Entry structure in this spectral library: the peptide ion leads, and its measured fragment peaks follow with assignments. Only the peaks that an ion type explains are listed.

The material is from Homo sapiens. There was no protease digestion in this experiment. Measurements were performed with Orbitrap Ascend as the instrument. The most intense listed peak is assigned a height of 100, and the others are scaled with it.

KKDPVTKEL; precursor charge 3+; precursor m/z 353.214
129.102[100] = b2++
490.288[44] = y4
355.198[17] = b3-NH3
243.135[11] = y2-H2O
372.225[10] = b3
389.240[9] = y3
178.103[8] = b3-NH3++
668.394[7] = y6-H2O
240.172[7] = b2-NH3
Reliability: 99%

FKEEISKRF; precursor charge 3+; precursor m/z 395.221
120.081[100] = F immonium
1036.578[85] = y8
537.314[72] = y4
908.481[59] = y7
890.469[41] = y7-H2O
1019.554[25] = y8-NH3
650.400[25] = y5
779.442[22] = y6
450.283[12] = y3
322.187[8] = y2
534.259[7] = b4
241.082[6] = EE-H2O internal
381.219[6] = y6-H2O++
276.172[6] = b2
259.093[5] = EE internal
346.199[5] = y8+++
372.236[4] = SKR internal
325.704[4] = y5++
231.098[4] = EE-CO internal
Reliability: 99%